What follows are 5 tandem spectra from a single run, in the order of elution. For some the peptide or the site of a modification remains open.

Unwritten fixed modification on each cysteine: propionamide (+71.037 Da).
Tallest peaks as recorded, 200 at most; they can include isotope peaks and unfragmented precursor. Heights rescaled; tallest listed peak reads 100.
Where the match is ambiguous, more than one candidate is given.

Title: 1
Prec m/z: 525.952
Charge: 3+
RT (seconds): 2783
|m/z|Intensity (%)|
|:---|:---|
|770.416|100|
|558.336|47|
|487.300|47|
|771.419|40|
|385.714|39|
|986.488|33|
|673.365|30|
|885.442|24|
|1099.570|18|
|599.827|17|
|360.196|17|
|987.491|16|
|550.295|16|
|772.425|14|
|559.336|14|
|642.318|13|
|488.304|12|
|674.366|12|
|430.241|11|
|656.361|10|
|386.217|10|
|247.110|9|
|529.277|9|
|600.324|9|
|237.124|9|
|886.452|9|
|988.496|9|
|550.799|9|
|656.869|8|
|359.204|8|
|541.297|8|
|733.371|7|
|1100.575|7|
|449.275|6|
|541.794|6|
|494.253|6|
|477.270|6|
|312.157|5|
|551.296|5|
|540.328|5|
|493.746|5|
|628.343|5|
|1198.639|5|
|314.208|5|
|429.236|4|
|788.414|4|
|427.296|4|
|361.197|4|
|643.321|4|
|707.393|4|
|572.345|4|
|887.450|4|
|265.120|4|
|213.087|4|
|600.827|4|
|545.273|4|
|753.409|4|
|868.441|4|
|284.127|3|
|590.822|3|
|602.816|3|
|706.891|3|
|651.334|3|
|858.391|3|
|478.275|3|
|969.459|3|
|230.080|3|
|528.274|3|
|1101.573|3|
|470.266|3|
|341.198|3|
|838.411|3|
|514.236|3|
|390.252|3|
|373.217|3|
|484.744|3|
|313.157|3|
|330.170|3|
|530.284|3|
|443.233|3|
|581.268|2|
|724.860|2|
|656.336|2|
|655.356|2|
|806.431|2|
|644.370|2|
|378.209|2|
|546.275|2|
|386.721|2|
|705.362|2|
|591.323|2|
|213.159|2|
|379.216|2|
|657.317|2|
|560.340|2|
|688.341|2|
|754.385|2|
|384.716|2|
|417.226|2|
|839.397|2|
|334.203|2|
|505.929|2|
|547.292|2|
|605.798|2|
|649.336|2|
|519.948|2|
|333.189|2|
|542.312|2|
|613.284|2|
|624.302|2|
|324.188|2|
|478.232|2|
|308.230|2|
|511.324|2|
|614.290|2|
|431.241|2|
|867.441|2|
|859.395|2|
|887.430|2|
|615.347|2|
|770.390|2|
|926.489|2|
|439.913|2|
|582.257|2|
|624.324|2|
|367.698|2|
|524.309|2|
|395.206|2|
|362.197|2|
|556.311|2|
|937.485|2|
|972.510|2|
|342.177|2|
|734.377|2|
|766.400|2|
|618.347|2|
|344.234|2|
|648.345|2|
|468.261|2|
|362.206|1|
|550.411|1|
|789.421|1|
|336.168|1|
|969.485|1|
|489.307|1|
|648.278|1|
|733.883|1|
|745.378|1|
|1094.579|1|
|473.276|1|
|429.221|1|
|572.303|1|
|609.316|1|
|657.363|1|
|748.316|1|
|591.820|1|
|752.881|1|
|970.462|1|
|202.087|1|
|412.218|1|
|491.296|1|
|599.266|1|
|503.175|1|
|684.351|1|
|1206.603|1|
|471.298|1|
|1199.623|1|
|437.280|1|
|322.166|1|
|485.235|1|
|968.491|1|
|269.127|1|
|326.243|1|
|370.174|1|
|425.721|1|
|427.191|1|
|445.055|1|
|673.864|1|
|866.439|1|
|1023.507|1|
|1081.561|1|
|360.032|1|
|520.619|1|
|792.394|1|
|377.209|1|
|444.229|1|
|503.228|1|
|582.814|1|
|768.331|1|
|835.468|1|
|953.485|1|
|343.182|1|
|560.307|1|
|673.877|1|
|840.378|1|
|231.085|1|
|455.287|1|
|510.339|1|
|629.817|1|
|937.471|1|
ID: YTLVLTDPDAPSRK [near certain]
Modified residues: none; Elemental formula: C70H114N18O23
Fragment assignments: {"390.252": "y3", "487.300": "y4", "558.336": "y5", "673.365": "y6", "770.416": "y7", "385.714": "y7²⁺", "885.442": "y8", "443.233": "y8²⁺", "986.488": "y9", "493.746": "y9²⁺", "1099.570": "y10", "550.295": "y10²⁺", "1198.639": "y11", "599.827": "y11²⁺", "656.361": "y12²⁺", "706.891": "y13²⁺", "265.120": "b2", "378.209": "b3", "477.270": "b4", "806.431": "b7", "373.217": "y3-NH3", "470.266": "y4-NH3", "540.328": "y5-H2O", "655.356": "y6-H2O", "656.336": "y6-NH3", "867.441": "y8-H2O", "968.491": "y9-H2O", "969.459": "y9-NH3", "484.744": "y9-H2O²⁺", "485.235": "y9-NH3²⁺", "1081.561": "y10-H2O", "541.297": "y10-H2O²⁺", "590.822": "y11-H2O²⁺", "247.110": "b2-H2O", "360.196": "b3-H2O", "572.345": "b5-H2O", "788.414": "b7-H2O", "237.124": "a2", "449.275": "a4", "519.948": "p-H2O³⁺", "213.087": "int DP", "213.159": "int LV", "284.127": "int PDA", "314.208": "int TLV", "326.243": "int LVL", "429.236": "int VLTD", "361.197": "b3-H2O 13C", "362.197": "b3-H2O 13C2", "386.217": "y7²⁺ 13C", "386.721": "y7²⁺ 13C2", "478.275": "b4 13C", "488.304": "y4 13C", "489.307": "y4 13C2", "541.794": "y10-H2O²⁺ 13C", "550.799": "y10²⁺ 13C", "551.296": "y10²⁺ 13C2", "559.336": "y5 13C", "560.340": "y5 13C2", "591.323": "y11-H2O²⁺ 13C", "591.820": "y11-H2O²⁺ 13C2", "600.324": "y11²⁺ 13C", "600.827": "y11²⁺ 13C2", "656.869": "y12²⁺ 13C", "674.366": "y6 13C", "707.393": "y13²⁺ 13C", "771.419": "y7 13C", "772.425": "y7 13C2", "789.421": "b7-H2O 13C", "886.452": "y8 13C", "887.450": "y8 13C2", "969.485": "y9-H2O 13C", "970.462": "y9-NH3 13C", "987.491": "y9 13C", "988.496": "y9 13C2", "1100.575": "y10 13C", "1101.573": "y10 13C2"}

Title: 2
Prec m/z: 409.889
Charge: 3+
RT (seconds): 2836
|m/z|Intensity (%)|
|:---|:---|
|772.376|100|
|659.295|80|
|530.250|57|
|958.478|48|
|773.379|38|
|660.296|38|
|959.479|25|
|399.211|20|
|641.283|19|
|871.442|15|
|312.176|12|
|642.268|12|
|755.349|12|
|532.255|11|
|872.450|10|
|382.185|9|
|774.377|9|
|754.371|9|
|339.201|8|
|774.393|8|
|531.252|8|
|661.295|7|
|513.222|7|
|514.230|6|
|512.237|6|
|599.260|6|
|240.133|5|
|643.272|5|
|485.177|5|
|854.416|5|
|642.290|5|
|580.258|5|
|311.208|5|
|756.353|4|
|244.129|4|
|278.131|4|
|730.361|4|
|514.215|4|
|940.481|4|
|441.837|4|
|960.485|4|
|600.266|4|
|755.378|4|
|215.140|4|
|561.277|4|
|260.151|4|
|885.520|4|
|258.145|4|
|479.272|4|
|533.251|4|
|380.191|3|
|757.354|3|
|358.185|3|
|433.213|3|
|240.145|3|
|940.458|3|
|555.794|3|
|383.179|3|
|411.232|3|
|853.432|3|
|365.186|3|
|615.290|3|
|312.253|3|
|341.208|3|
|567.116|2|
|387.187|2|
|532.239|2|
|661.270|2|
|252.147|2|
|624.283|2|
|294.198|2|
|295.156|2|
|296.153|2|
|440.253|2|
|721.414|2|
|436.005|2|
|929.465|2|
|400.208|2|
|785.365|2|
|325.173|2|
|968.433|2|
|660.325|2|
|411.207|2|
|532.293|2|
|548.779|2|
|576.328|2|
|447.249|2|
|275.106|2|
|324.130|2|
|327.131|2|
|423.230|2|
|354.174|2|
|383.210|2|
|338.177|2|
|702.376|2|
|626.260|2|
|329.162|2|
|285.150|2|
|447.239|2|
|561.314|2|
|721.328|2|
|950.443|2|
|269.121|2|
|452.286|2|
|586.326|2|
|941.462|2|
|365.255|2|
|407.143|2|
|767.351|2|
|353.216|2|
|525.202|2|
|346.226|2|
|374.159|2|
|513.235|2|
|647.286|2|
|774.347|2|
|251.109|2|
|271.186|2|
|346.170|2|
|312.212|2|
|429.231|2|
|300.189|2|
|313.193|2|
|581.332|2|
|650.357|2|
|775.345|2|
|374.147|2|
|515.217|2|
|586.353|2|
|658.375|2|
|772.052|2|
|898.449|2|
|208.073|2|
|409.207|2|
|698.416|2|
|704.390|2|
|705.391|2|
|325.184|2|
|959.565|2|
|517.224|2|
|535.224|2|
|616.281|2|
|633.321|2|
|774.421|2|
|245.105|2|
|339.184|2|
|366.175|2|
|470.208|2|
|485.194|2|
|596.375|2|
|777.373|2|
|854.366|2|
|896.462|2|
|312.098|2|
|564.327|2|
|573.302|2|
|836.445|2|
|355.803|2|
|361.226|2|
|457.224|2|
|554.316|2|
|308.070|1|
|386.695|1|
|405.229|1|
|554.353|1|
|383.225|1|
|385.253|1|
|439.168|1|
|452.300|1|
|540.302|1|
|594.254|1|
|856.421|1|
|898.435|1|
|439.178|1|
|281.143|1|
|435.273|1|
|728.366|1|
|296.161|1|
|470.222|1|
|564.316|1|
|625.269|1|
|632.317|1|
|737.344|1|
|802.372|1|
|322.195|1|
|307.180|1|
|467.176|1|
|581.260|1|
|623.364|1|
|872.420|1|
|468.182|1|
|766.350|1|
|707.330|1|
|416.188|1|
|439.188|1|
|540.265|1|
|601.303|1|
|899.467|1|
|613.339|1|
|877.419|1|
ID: VGISVLEMSHR [near certain]
Modified residues: none; Elemental formula: C52H90N16O16S
Fragment assignments: {"312.176": "y2", "399.211": "y3", "530.250": "y4", "659.295": "y5", "772.376": "y6", "386.695": "y6²⁺", "871.442": "y7", "958.478": "y8", "698.416": "b7", "295.156": "y2-NH3", "382.185": "y3-NH3", "512.237": "y4-H2O", "513.222": "y4-NH3", "641.283": "y5-H2O", "642.268": "y5-NH3", "754.371": "y6-H2O", "755.349": "y6-NH3", "853.432": "y7-H2O", "854.416": "y7-NH3", "940.458": "y8-H2O", "555.794": "y10-H2O²⁺", "339.201": "b4-H2O", "240.133": "int GIS-H2O", "258.145": "int GIS", "300.189": "int ISV", "429.231": "int SVLE", "485.177": "int EMSH", "531.252": "y4 13C", "642.290": "y5-H2O 13C", "643.272": "y5-NH3 13C", "660.296": "y5 13C", "661.295": "y5 13C2", "755.378": "y6-H2O 13C", "756.353": "y6-NH3 13C", "757.354": "y6-NH3 13C2", "773.379": "y6 13C", "774.377": "y6 13C2", "872.450": "y7 13C", "941.462": "y8-H2O 13C", "959.479": "y8 13C", "960.485": "y8 13C2"}

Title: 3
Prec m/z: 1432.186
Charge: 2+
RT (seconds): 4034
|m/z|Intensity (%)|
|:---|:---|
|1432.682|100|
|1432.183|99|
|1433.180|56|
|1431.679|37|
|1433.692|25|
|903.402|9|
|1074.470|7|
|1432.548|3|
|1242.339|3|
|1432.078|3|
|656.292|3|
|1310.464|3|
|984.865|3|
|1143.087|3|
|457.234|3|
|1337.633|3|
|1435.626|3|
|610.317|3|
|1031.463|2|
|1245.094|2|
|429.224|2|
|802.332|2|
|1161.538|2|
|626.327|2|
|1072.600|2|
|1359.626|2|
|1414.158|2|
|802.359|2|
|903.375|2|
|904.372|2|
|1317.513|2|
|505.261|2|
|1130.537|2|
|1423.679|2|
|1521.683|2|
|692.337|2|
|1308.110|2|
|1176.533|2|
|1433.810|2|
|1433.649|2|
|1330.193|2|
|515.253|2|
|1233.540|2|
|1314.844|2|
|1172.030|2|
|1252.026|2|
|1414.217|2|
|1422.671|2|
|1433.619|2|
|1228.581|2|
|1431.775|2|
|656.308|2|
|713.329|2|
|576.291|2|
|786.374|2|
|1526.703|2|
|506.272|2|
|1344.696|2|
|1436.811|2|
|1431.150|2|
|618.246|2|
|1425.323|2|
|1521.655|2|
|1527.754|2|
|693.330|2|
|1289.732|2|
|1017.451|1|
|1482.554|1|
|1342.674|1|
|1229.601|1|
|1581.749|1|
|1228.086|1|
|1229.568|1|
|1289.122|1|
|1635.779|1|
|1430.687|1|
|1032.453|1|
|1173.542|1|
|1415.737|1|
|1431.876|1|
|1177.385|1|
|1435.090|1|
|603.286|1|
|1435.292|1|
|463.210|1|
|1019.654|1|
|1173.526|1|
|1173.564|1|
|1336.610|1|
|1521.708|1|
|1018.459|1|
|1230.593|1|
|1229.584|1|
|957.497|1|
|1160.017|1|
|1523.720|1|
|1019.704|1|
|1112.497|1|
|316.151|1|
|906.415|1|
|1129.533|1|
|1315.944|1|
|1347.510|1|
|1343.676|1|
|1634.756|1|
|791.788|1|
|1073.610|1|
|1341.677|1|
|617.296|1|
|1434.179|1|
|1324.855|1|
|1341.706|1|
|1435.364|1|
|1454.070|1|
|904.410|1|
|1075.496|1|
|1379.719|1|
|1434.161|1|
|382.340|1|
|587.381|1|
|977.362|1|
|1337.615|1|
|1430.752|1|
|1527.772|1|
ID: CISEVQANN(deam)VVLGQYVGNPDGEGEATK [toss-up] or CISEVQAN(deam)NVVLGQYVGNPDGEGEATK [long shot] or CISEVQANNVVLGQYVGNPDGEGEATK selected as M+1 [long shot]
Fragment assignments for the first candidate: {"505.261": "y5", "903.402": "y9", "1017.451": "y10", "1074.470": "y11", "1173.542": "y12", "1336.610": "y13", "1521.683": "y15", "1634.756": "y16", "1245.094": "y24²⁺", "603.286": "b5", "1031.463": "b9", "1130.537": "b10", "1229.568": "b11", "1342.674": "b12", "1527.754": "b14", "713.329": "b6-H2O", "1112.497": "b10-H2O", "1423.679": "p-NH3²⁺", "1432.183": "p²⁺", "316.151": "int SEV", "904.410": "y9 13C", "1018.459": "y10 13C", "1337.615": "y13 13C", "1343.676": "b12 13C", "1432.682": "p²⁺ 13C", "1433.180": "p²⁺ 13C2", "1433.692": "p²⁺ 13C3"}

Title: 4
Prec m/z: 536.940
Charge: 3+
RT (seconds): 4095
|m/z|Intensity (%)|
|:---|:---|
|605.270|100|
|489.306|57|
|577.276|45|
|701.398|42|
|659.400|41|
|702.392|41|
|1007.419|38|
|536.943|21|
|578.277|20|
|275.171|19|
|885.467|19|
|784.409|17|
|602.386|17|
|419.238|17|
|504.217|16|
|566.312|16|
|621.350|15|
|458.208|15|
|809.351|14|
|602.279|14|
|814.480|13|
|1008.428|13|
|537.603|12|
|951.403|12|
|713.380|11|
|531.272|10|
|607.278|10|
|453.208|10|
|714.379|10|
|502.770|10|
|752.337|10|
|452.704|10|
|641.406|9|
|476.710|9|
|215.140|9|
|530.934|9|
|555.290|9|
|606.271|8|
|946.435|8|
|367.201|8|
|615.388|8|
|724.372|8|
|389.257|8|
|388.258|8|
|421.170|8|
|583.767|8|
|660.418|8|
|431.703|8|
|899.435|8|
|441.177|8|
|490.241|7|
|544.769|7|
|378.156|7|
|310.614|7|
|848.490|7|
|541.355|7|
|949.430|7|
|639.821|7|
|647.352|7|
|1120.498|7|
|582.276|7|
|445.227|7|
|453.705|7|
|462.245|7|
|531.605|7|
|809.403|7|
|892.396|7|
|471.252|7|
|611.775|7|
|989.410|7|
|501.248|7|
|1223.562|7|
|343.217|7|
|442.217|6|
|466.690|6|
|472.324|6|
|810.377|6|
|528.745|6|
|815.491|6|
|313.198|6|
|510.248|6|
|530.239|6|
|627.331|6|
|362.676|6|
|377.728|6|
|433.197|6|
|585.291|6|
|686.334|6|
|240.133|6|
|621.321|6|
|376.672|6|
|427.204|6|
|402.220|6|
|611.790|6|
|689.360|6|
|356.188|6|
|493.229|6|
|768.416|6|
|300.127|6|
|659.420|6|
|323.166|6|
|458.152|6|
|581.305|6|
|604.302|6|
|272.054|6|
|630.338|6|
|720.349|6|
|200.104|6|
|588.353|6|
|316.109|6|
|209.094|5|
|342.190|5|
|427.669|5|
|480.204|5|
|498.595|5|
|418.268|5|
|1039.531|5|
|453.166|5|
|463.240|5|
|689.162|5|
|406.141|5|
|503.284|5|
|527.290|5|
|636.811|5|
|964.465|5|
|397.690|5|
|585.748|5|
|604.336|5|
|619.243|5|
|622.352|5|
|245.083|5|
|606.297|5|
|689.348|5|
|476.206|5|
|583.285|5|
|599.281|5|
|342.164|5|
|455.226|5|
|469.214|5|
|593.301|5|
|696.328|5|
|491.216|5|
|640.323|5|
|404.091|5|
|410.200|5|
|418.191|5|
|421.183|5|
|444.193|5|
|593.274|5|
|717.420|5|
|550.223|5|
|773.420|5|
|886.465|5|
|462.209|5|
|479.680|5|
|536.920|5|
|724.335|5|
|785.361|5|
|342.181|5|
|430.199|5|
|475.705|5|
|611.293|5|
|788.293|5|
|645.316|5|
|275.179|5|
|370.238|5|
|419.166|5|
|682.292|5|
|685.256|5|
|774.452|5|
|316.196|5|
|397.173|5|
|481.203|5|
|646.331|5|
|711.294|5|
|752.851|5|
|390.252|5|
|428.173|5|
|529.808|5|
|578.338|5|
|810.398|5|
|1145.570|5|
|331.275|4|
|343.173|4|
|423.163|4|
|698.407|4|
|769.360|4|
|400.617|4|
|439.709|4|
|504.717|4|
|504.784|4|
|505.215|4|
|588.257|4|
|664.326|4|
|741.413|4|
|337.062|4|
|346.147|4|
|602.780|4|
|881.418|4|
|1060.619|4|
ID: DREGFFTN(-nh3)GLTLGAK [likely]
Fragment assignments: {"275.171": "y3", "388.258": "y4", "489.306": "y5", "602.386": "y6", "659.400": "y7", "502.770": "y10²⁺", "498.595": "y14³⁺", "458.208": "b4", "605.270": "b5", "752.337": "b6", "376.672": "b6²⁺", "475.705": "b8²⁺", "1007.419": "b9", "504.217": "b9²⁺", "1120.498": "b10", "696.328": "b13²⁺", "641.406": "y7-H2O", "441.177": "b4-NH3", "418.191": "b7-H2O²⁺", "466.690": "b8-H2O²⁺", "989.410": "b9-H2O", "602.279": "b11-H2O²⁺", "577.276": "a5", "530.934": "p-H2O³⁺", "531.272": "p-NH3³⁺", "343.173": "int REG", "490.241": "int REGF", "476.206": "b8²⁺ 13C", "504.717": "b9²⁺ 13C", "505.215": "b9²⁺ 13C2", "531.605": "p-NH3³⁺ 13C", "578.277": "a5 13C", "602.780": "b11-H2O²⁺ 13C", "606.271": "b5 13C", "1008.428": "b9 13C"}

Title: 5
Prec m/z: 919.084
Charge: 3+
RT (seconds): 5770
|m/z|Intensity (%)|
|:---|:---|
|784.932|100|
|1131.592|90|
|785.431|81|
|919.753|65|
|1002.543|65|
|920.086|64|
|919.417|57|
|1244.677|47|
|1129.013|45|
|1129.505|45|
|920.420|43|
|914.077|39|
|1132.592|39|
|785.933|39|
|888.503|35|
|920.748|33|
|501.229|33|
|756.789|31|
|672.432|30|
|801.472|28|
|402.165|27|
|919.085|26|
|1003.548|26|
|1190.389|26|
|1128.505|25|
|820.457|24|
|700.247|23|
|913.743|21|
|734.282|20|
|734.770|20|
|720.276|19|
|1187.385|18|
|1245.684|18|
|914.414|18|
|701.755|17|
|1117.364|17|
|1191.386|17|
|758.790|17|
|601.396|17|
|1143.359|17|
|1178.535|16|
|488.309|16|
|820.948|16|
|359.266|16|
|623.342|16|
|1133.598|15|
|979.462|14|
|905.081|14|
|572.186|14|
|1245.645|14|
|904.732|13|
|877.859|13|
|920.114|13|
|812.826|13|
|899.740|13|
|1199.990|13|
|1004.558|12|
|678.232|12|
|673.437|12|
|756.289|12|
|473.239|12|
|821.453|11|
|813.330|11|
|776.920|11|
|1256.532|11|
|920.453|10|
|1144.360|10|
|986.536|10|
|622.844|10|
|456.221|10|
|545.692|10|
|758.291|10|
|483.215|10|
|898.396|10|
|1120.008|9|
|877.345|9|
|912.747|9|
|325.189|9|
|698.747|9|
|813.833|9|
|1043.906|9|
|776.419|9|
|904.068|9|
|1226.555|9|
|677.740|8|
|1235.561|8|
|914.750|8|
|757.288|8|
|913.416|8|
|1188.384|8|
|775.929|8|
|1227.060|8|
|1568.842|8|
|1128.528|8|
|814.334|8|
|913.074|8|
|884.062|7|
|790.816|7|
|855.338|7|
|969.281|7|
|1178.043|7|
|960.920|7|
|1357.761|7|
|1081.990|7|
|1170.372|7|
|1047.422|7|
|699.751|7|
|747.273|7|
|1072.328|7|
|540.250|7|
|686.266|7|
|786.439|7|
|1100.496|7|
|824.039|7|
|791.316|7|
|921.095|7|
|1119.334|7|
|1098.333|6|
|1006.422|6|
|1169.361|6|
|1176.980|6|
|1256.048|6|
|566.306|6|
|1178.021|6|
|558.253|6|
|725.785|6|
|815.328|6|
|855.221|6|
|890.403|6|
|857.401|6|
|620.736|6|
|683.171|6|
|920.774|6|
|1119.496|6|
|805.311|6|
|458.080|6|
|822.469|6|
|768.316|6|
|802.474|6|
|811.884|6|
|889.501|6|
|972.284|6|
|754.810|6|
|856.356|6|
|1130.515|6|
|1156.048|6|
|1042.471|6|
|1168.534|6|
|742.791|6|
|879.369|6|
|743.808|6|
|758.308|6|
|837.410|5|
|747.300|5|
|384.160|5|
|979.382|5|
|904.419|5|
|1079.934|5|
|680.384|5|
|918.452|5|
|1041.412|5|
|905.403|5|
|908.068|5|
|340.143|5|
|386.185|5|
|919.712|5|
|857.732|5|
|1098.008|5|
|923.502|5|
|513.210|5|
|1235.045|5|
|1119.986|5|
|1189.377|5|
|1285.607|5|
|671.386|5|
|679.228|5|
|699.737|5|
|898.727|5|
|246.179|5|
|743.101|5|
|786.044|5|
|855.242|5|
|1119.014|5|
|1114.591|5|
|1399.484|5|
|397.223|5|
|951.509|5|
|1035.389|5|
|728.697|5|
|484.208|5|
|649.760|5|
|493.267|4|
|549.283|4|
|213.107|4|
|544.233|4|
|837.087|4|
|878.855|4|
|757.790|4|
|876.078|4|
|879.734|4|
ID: DATNVGDEGGFAPNILENSEALELVK plus an iron(III) ion in place of three protons (+52.911 Da), site not determined [very likely]
Fragment assignments: {"246.179": "y2", "359.266": "y3", "488.309": "y4", "601.396": "y5", "672.432": "y6", "801.472": "y7", "888.503": "y8", "1002.543": "y9", "1131.592": "y10", "566.306": "y10²⁺", "1244.677": "y11", "622.844": "y11²⁺", "1357.761": "y12", "1568.842": "y14", "784.932": "y14²⁺", "820.457": "y15²⁺", "402.165": "b4", "501.229": "b5", "558.253": "b6", "855.221": "b8", "969.281": "b10", "1187.385": "b12", "493.267": "y9-NH3²⁺", "775.929": "y14-H2O²⁺", "776.419": "y14-NH3²⁺", "1119.014": "y21-H2O²⁺", "1119.496": "y21-NH3²⁺", "1168.534": "y22-H2O²⁺", "483.215": "b5-H2O", "484.208": "b5-NH3", "540.250": "b6-H2O", "1169.361": "b12-H2O", "1170.372": "b12-NH3", "473.239": "a5", "919.085": "p³⁺", "325.189": "int PNI", "673.437": "y6 13C", "776.920": "y14-NH3²⁺ 13C", "785.431": "y14²⁺ 13C", "785.933": "y14²⁺ 13C2", "786.439": "y14²⁺ 13C3", "802.474": "y7 13C", "889.501": "y8 13C", "919.417": "p³⁺ 13C", "919.753": "p³⁺ 13C2", "920.086": "p³⁺ 13C3", "1003.548": "y9 13C", "1004.558": "y9 13C2", "1132.592": "y10 13C", "1133.598": "y10 13C2", "1188.384": "b12 13C", "1245.684": "y11 13C"}

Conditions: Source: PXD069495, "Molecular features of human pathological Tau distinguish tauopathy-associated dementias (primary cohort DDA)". The material is from Homo sapiens. Pathological Tau was isolated from post-mortem brains of people with different tauopathies (Alzheimer disease, familial AD, chronic traumatic encephalopathy, corticobasal degeneration, Pick's disease, progressive supranuclear palsy, dementia with Lewy bodies) and healthy controls to map disease-specific post-translational modifications. This subset holds data-dependent acquisition runs of sarkosyl-insoluble Tau fractions from Alzheimer disease and chronic traumatic encephalopathy cases. Sample conditions: material: cerebral cortex; clinical group: Alzheimer disease; extract: sarkosyl-insoluble fraction. The protease used was trypsin. Spectra were acquired on timsTOF Pro.